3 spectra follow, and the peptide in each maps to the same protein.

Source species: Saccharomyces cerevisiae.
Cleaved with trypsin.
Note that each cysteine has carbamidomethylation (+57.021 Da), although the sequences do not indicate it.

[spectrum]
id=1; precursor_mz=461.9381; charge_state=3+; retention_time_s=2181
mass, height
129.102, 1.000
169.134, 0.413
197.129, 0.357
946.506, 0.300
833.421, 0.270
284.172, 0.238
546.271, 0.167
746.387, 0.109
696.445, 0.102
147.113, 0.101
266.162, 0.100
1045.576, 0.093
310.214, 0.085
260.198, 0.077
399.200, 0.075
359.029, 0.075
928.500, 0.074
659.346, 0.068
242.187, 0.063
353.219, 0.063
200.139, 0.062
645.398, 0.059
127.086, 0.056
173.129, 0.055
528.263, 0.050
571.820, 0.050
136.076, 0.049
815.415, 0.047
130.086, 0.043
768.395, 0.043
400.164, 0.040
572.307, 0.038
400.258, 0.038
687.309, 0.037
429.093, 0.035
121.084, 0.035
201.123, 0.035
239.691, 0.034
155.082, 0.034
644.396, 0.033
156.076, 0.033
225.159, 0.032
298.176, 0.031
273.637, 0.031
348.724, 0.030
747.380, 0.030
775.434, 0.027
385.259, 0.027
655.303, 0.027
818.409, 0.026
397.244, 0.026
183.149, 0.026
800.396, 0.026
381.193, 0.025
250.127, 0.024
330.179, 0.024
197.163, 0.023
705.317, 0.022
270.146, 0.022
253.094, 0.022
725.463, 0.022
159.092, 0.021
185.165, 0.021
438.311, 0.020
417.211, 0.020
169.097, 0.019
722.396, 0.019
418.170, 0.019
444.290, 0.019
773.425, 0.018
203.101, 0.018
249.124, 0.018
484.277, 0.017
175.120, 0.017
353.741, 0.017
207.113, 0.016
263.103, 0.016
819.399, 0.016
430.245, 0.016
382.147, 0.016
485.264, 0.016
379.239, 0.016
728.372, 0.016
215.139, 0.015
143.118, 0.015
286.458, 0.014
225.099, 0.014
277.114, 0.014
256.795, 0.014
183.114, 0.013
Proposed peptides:
* LKPVISSLFDHK (confidence 0.99)
Ion assignments:
129.102: y1-H2O
130.086: y1-NH3
147.113: y1
225.159: b2-NH3
242.187: b2
266.162: y2-H2O
273.637: y4 2+
284.172: y2
310.214: internal-PVI
330.179: y5 2+
381.193: y3-H2O
397.244: internal-PVIS
399.200: y3
400.164: internal-FDH
417.211: y7 2+
438.311: b4
484.277: internal-PVISS
528.263: y4-H2O
546.271: y4
571.820: y10 2+
659.346: y5
725.463: b7
728.372: y6-H2O
746.387: y6
815.415: y7-H2O
833.421: y7
928.500: y8-H2O
946.506: y8
1045.576: y9

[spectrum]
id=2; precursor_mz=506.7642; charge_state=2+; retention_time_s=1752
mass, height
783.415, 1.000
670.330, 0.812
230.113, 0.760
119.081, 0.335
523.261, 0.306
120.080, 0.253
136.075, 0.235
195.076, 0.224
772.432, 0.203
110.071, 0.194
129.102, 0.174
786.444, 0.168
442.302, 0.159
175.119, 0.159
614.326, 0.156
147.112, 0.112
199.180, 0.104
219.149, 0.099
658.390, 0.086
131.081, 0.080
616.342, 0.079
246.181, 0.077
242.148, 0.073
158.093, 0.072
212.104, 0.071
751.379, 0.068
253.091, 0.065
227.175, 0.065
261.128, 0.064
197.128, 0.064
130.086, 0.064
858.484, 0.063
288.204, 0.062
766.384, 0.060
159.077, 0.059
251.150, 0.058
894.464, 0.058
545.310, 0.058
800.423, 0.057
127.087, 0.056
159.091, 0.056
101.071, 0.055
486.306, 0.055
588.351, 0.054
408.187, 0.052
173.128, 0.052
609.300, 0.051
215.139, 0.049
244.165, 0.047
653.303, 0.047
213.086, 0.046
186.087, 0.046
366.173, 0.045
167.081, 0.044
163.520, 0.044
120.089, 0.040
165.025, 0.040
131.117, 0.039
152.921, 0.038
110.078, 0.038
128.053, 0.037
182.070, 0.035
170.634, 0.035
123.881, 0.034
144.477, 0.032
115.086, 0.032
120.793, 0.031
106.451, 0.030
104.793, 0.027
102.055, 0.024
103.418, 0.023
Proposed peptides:
* TQIFGQYR (confidence 0.99)
Ion assignments:
101.071: immonium Q
120.080: immonium F
136.075: immonium Y
158.093: y1-NH3
175.119: y1
186.087: internal-GQ
212.104: b2-H2O
213.086: b2-NH3
230.113: b2
242.148: internal-QI
523.261: y4
653.303: y5-NH3
670.330: y5
766.384: y6-NH3
783.415: y6

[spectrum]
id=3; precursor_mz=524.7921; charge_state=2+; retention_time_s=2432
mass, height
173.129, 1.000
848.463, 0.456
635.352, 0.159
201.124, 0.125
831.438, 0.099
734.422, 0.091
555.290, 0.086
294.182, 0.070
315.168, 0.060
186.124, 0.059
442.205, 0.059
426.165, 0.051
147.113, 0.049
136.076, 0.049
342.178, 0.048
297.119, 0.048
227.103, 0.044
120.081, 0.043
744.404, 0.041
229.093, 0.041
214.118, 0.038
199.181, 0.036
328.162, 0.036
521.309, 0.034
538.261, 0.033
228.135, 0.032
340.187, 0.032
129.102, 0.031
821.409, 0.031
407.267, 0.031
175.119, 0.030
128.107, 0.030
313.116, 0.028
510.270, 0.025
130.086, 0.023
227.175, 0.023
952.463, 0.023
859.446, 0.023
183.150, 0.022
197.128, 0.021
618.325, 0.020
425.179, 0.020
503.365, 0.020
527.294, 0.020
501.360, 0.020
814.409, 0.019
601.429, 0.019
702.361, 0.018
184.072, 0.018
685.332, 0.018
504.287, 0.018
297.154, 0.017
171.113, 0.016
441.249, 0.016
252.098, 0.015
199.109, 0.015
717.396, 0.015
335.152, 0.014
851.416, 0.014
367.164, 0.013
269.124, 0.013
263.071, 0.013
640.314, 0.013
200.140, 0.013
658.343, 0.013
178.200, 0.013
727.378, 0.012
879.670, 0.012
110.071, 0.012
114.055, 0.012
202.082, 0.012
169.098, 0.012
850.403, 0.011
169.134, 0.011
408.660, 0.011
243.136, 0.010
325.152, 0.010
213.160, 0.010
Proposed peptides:
* SINVNNLFK (confidence 0.99)
Ion assignments:
120.081: immonium F
129.102: y1-H2O
130.086: y1-NH3
147.113: y1
173.129: a2
186.124: internal-NV-CO
200.140: internal-IN-CO
201.124: b2
214.118: internal-NV
228.135: internal-IN
229.093: internal-NN
294.182: y2
297.154: b3-H2O
315.168: b3
328.162: internal-NVN
342.178: internal-NNL
407.267: y3
441.249: internal-INVN
442.205: internal-NVNN
504.287: y4-NH3
510.270: b5-H2O
521.309: y4
618.325: y5-NH3
635.352: y5
717.396: y6-NH3
734.422: y6
831.438: y7-NH3
848.463: y7

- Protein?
  tRNA (guanosine(18)-2'-O)-methyltransferase (TRM3, Q07527).

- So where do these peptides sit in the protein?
  SINVNNLFK (661-669), LKPVISSLFDHK (929-940), TQIFGQYR (1170-1177).

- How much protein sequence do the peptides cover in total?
  Sequence coverage is 2% (29 of 1436 residues).